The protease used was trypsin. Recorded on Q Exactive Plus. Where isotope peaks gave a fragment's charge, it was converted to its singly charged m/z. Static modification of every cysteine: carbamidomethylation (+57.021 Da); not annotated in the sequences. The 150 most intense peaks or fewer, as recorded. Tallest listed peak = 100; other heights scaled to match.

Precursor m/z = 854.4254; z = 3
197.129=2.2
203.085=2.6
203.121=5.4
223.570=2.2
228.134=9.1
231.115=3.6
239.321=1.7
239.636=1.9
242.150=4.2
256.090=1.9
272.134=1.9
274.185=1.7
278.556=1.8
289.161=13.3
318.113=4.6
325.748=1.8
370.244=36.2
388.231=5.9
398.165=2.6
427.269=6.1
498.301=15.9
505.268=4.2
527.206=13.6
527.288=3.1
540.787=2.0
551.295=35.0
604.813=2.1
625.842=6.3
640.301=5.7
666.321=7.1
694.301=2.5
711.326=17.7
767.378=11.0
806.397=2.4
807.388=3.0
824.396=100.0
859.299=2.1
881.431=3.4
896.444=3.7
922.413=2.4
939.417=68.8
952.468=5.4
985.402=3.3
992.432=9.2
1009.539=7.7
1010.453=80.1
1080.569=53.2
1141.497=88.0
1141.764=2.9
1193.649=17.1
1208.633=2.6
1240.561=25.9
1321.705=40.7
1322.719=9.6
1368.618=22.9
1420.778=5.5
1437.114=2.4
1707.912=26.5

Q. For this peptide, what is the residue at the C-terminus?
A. Arginine, i.e. R.

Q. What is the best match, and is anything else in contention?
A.
1) KLGAPGNEELAIGAVMADGTDYVNR	0.99

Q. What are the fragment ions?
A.
203.085,int MA
203.121,int VM-CO
228.134,int GAV
231.115,int VM
242.150,int LGA
272.134,y2-NH3
289.161,y2
318.113,int MAD
370.244,b4
388.231,y3
398.165,int PGNE
505.268,b10²⁺
527.206,int PGNEE
540.787,b11²⁺
551.295,y4
625.842,b13²⁺
666.321,y5
767.378,y6
824.396,y7
896.444,b9
939.417,y8
992.432,y9-H2O
1009.539,b10
1010.453,y9
1080.569,b11
1141.497,y10
1193.649,b12
1240.561,y11
1321.705,b14
1322.719,b14+i
1368.618,y13
1420.778,b15

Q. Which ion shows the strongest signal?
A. The ion at m/z 824.396 is y7, corresponding to the last 7 residues (GTDYVNR), charge 1+.

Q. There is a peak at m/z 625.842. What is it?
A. The peak at m/z 625.842 comes from b13²⁺, that is, the first 13 residues (KLGAPGNEELAIG), charge 2+.